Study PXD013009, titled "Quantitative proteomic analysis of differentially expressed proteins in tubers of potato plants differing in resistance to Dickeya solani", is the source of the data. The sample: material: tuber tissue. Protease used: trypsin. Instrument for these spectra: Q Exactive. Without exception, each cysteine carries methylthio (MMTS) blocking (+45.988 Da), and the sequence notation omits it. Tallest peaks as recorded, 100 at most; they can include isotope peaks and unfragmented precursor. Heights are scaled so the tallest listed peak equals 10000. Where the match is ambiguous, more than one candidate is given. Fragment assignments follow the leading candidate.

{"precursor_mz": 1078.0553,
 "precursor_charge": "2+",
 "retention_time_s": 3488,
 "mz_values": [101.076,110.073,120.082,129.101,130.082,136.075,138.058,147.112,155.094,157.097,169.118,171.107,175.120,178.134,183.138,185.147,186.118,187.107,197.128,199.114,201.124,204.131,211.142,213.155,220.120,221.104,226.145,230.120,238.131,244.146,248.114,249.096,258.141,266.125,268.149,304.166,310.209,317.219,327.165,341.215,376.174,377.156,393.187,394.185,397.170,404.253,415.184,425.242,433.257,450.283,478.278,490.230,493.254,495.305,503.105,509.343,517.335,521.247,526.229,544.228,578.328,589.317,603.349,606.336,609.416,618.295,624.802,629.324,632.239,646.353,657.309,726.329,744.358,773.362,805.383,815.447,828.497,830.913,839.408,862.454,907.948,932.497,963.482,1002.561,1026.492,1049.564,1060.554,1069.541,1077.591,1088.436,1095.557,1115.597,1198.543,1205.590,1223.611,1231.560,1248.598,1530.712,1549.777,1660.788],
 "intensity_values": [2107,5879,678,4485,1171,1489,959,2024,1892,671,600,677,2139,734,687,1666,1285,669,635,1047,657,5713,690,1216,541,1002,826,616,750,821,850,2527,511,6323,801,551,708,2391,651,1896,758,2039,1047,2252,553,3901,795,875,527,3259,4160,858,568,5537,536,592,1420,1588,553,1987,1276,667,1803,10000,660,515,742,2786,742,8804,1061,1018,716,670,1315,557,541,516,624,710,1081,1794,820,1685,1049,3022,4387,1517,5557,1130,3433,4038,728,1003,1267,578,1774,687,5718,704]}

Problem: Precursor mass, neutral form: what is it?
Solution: The neutral mass is 2154.096 Da, from (m/z − 1.00728) × 2.

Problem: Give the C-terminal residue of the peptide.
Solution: Lysine, symbol K.

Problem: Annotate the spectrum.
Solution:
| m/z | ion |
|---|---|
| 147.112 | y1 +K |
| 204.131 | y2 +G |
| 317.219 | y3 +I |
| 404.253 | y4 +S |
| 517.335 | y5 +L |
| 862.454 | y8 +SEE |
| 1060.554 | y10 +PT |
| 1223.611 | y11 +Y |
| 1549.777 | y14 +PTQ |
| 839.408 | y15(2+) +Q |
| 907.948 | y16(2+) +H |
| 341.215 | b3 +LVQ |
| 478.278 | b4 +H |
| 606.336 | b5 +Q |
| 932.497 | b8 +PTQ |
| 1095.557 | b9 +Y |
| 129.101 | y1-18 |
| 187.107 | y2-17 |
| 1205.590 | y11-18 |
| 1660.788 | y15-17 |
| 830.913 | y15-17(2+) |
| 589.317 | b5-17 |
| 450.283 | a4 |
| 1069.541 | p-17(2+) |
| 327.165 | internal QPT |
| 394.185 | internal QHQ |
| 415.184 | internal PTSE |
| 490.230 | internal PTQY |
| 493.254 | internal VQHQ |
| 544.228 | internal PTSEE |
| 657.309 | internal PTSEEL |
| 110.073 | imm H |
| 136.075 | imm Y |

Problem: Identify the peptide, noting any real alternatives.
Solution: LVQHQPTQYPTSEELSIGK, 99%

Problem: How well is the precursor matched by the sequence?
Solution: The calculated m/z is 1078.0551, so the error is +0.2 ppm.